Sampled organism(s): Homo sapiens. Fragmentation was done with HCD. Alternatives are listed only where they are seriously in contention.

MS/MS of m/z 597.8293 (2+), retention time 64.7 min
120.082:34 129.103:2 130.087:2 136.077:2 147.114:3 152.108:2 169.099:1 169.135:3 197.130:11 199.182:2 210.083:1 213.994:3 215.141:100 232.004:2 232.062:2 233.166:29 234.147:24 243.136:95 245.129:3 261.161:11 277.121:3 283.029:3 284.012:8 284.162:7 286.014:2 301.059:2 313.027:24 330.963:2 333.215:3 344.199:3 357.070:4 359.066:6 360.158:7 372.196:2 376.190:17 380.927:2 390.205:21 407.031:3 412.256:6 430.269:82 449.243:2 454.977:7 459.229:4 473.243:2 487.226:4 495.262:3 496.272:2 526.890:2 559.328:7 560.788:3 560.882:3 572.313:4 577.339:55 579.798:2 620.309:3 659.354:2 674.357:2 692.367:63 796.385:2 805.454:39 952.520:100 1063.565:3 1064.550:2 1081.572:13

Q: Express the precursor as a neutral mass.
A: M = (m/z − 1.00728) × 2 = 1193.644 Da.

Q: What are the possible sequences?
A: LEFLDFPVSK
Match probability: 99%
Competing matches: none close

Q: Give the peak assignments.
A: 120.082 is immonium F; 129.103 is y1-H2O+; 130.087 is y1-NH3+; 147.114 is y1+; 169.135 is internal PV-CO; 197.130 is internal PV; 215.141 is a2+; 233.166 is internal FL-CO; 234.147 is y2+; 243.136 is b2+; 245.129 is internal FP; 261.161 is internal FL; 277.121 is internal EF; 284.162 is internal PVS; 333.215 is y3+; 344.199 is internal FPV; 360.158 is internal DFP; 372.196 is b3-H2O+; 376.190 is internal FLD; 390.205 is b3+; 412.256 is y4-H2O+; 430.269 is y4+; 459.229 is internal DFPV; 473.243 is internal LDFP; 559.328 is y5-H2O+; 577.339 is y5+; 674.357 is y6-H2O+; 692.367 is y6+; 805.454 is y7+; 952.520 is y8+; 1081.572 is y9+

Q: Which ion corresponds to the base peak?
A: It is y8+ at m/z 952.520: the last 8 residues (FLDFPVSK), charge 1+.

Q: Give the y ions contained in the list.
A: y1, y2, y3, y4, y5, y6, y7, y8 and y9.

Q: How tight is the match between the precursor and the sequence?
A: The calculated m/z is 597.8239, so the error is +9.1 ppm.